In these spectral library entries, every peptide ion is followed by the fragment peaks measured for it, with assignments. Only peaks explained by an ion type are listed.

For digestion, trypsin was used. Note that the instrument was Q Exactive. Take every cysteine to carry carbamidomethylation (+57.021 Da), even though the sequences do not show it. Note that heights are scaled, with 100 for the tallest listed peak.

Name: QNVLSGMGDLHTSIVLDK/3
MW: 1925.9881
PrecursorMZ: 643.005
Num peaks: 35
101.069 30 a1
104.053 34 imm(M)
110.072 100 imm(H)
129.103 85 y1-H2O
130.087 53 y1-NH3
147.113 80 y1
173.129 14 int. LS-CO
185.164 15 int. VL-CO
201.123 19 int. LS
213.159 15 int. VL
225.099 58 b2-H2O
226.083 55 b2-NH3
240.134 14 int. LSG-H2O
243.109 59 b2
251.151 15 int. LH
258.146 12 int. LSG
262.140 94 y2
324.167 27 b3-H2O
325.150 51 b3-NH3
342.176 34 b3
375.225 54 y3
439.230 7 int. LHTS
447.755 12 y8-H2O(2+)
456.760 11 y8(2+)
474.293 32 y4
504.295 6 y9-H2O(2+)
664.844 7 y12(2+)
674.408 16 y6
727.866 7 y14-H2O(2+)
775.457 44 y7
793.407 12 y15(2+)
884.396 33 b9-H2O
912.525 10 y8
1197.648 12 y11
1385.700 19 y13
Reliability: 0.99

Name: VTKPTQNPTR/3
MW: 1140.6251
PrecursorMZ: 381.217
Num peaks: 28
101.071 12 imm(Q)
112.087 5 imm(R-NH3)
158.092 6 y1-NH3
171.113 13 int. PT-CO
173.129 13 a2
175.120 34 y1
187.112 4 y3(2+)
199.108 12 int. PT
201.125 3 b2
212.104 3 int. NP
212.139 5 int. TK-H2O
230.151 6 int. TK
259.139 3 y2-NH3
276.167 9 y2
309.157 5 int. PTQ-H2O
327.166 5 int. PTQ
356.192 5 y3-NH3
373.221 51 y3
407.217 10 y7(2+)
441.210 6 int. PTQN
470.239 5 y4-NH3
487.261 20 y4
598.301 6 y5-NH3
615.319 12 y5
716.368 25 y6
795.407 5 y7-H2O
796.396 15 y7-NH3
813.424 100 y7
Reliability: 0.99

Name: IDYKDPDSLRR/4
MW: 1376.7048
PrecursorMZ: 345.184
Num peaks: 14
112.087 3 imm(R-NH3)
136.076 24 imm(Y)
158.093 2 y1-NH3
175.119 19 y1
314.193 2 y2-NH3
323.685 1 y5(2+)
363.207 2 y6-H2O(2+)
363.700 3 y6-NH3(2+)
514.306 3 y4-NH3
531.336 34 y4
629.337 3 y5-NH3
743.415 100 y6
858.443 5 y7
986.533 6 y8
Reliability: 0.99